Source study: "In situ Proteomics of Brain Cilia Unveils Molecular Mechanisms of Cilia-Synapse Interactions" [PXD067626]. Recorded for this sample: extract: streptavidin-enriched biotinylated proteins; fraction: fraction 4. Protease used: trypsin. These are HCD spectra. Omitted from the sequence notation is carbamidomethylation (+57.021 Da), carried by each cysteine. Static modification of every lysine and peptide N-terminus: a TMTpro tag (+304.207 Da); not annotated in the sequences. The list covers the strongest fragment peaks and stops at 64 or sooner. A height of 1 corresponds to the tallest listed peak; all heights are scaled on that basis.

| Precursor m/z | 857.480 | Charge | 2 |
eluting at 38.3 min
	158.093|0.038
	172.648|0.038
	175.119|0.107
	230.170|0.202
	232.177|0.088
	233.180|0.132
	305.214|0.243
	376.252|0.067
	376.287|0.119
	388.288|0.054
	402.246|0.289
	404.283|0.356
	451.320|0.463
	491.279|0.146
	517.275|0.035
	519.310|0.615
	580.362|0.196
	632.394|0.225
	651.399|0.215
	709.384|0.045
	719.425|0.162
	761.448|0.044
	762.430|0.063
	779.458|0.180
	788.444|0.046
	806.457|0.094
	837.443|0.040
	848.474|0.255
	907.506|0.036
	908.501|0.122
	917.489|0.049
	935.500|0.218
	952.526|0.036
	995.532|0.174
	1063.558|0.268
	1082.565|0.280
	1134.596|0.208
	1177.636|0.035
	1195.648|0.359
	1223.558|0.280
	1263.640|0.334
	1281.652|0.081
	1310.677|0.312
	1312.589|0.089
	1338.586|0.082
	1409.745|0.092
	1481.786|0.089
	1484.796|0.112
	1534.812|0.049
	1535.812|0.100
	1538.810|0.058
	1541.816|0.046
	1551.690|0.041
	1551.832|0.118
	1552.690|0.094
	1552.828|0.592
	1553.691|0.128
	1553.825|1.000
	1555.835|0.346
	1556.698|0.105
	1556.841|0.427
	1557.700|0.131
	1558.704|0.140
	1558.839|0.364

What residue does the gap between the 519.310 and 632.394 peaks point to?
The difference is 113.084, which corresponds to leucine or isoleucine (L/I), residue mass 113.084.

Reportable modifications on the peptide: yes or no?
No.

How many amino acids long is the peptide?
Number of residues: 10.

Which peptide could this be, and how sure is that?
VDLSSEQAEK - 0.99

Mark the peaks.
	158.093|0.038 ?
	172.648|0.038 ?
	175.119|0.107 ?
	230.170|0.202 ?
	232.177|0.088 ?
	233.180|0.132 ?
	305.214|0.243 tag ion
	376.252|0.067 ?
	376.287|0.119 a1+
	388.288|0.054 ?
	402.246|0.289 ?
	404.283|0.356 b1+
	451.320|0.463 y1+
	491.279|0.146 ?
	517.275|0.035 ?
	519.310|0.615 b2+
	580.362|0.196 y2+
	632.394|0.225 b3+
	651.399|0.215 y3+
	709.384|0.045 ?
	719.425|0.162 b4+
	761.448|0.044 y4-H2O+
	762.430|0.063 y4-NH3+
	779.458|0.180 y4+
	788.444|0.046 b5-H2O+
	806.457|0.094 b5+
	837.443|0.040 ?
	848.474|0.255 p-H2O++
	907.506|0.036 a6+
	908.501|0.122 y5+
	917.489|0.049 b6-H2O+
	935.500|0.218 b6+
	952.526|0.036 ?
	995.532|0.174 y6+
	1063.558|0.268 b7+
	1082.565|0.280 y7+
	1134.596|0.208 b8+
	1177.636|0.035 y8-H2O+
	1195.648|0.359 y8+
	1223.558|0.280 ?
	1263.640|0.334 b9+
	1281.652|0.081 ?
	1310.677|0.312 y9+
	1312.589|0.089 ?
	1338.586|0.082 ?
	1409.745|0.092 ?
	1481.786|0.089 ?
	1484.796|0.112 ?
	1534.812|0.049 ?
	1535.812|0.100 ?
	1538.810|0.058 ?
	1541.816|0.046 ?
	1551.690|0.041 ?
	1551.832|0.118 ?
	1552.690|0.094 ?
	1552.828|0.592 ?
	1553.691|0.128 ?
	1553.825|1.000 ?
	1555.835|0.346 ?
	1556.698|0.105 ?
	1556.841|0.427 ?
	1557.700|0.131 ?
	1558.704|0.140 ?
	1558.839|0.364 ?

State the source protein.
Protein FAM98B (Fam98b, Q80VD1), residues 197 to 206.